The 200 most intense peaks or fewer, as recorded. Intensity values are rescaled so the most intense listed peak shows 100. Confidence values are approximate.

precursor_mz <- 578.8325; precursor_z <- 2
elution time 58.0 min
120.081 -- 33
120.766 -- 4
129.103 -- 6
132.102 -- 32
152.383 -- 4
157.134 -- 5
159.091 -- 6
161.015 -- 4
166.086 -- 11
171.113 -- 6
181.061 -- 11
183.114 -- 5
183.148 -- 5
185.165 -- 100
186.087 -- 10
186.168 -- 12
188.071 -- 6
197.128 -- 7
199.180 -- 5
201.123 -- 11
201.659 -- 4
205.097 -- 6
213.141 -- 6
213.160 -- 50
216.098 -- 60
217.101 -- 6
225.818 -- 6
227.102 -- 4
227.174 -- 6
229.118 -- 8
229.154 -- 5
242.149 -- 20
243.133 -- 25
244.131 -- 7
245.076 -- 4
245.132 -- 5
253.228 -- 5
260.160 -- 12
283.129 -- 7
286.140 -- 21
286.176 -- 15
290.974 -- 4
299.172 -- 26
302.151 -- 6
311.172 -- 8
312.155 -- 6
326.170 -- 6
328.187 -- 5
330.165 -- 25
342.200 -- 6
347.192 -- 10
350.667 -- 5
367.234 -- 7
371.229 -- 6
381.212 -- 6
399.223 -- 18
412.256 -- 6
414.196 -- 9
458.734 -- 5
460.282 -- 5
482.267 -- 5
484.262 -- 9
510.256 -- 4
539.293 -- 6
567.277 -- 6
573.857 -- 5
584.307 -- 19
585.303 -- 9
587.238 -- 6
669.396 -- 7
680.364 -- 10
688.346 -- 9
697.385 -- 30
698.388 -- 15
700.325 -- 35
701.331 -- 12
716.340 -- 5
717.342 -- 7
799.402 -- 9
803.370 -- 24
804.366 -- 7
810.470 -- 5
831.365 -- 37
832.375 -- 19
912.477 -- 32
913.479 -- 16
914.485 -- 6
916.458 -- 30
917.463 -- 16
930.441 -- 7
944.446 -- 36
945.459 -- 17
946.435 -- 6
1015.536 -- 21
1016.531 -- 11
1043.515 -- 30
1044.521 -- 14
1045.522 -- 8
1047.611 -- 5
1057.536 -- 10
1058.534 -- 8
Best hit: IGQIDGLISQL
Match confidence: 99%
Mods: none | Elemental formula: C51H89N13O17 | Explained intensity: 20% | Organism: Homo sapiens | Observed mass: 1155.650 Da | Order not fixed by the main ion series: I1-G2, D5-G6
Peak labels:
ion	m/z
y(1)	132.10
b(2)	171.11
y(2)-H2O	242.15
y(2)-NH3	243.13
y(2)	260.16
b(3)	299.17
y(3)-NH3	330.17
y(3)	347.19
b(4)	412.26
y(4)	460.28
b(5)-NH3	510.26
b(6)-NH3	567.28
b(6)	584.31
a(7)	669.40
b(7)-NH3	680.36
b(7)	697.39
b(7) M+1	698.39
b(8)	810.47

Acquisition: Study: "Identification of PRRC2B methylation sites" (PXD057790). This sample is of Homo sapiens origin. Sample conditions: strain: HEK 293T; extract: chymotrypsin digest. Digestion protease: chymotrypsin. Fragment spectra were generated by HCD and measured on Q Exactive.